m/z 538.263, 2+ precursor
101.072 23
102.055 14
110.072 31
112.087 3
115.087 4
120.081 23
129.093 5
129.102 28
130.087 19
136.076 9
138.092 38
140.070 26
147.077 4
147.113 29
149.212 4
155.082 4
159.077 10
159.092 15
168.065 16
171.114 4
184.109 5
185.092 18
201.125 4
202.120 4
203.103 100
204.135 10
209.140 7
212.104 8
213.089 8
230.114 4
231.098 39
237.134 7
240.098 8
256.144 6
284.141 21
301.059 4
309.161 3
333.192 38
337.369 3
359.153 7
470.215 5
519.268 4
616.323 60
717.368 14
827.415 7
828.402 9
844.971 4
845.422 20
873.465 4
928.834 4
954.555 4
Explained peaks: 101.072 -> imm(Q), 102.055 -> imm(E), 129.102 -> y1-H2O, 130.087 -> y1-NH3, 147.113 -> y1, 159.092 -> imm(W), 202.120 -> int. QT-CO, 203.103 -> a2, 212.104 -> int. QT-H2O, 213.089 -> b2-H2O, 230.114 -> int. QT, 231.098 -> b2, 256.144 -> int. PW-CO, 284.141 -> int. PW, 333.192 -> y2, 359.153 -> b3, 470.215 -> int. PWW, 519.268 -> y3, 616.323 -> y4, 717.368 -> y5, 827.415 -> y6-H2O, 828.402 -> y6-NH3, 845.422 -> y6
Leading candidate: TEQTPWWK, near certain, 99%
Modifications: none; Theoretical neutral mass: 1074.5134 Da; Intensity explained: 64%; Protein: Trehalose-6-phosphate hydrolase (treA, P39795); Position in protein: 3-10; Precursor neutral mass: 1074.511 Da

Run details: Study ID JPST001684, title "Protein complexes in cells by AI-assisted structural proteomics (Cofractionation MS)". Species of origin: Bacillus subtilis subsp. subtilis str. 168. Recorded for this sample: strain: 168. Digestion was done with trypsin. The spectra were recorded on Q Exactive.